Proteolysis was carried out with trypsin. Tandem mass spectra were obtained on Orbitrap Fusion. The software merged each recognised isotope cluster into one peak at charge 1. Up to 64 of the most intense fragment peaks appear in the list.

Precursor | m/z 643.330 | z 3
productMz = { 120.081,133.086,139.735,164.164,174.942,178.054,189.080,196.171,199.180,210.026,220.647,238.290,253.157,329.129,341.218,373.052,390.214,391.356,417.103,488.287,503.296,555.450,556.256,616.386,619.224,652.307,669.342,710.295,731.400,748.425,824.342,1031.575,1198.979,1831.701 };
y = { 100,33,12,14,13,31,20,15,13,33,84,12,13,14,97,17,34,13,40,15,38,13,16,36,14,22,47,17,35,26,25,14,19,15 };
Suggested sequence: NPPAGEEEFLLDLITNR
Estimated confidence: 90%
Mods: none; Share of listed intensity explained: 28%; Bonds covered: 5 of 16; Precursor neutral mass: 1926.968 Da
Matched peaks:
  390.21 y3
  503.30 y4
  616.39 y5
  731.40 y6
  824.34 b8
  120.08 imm(F)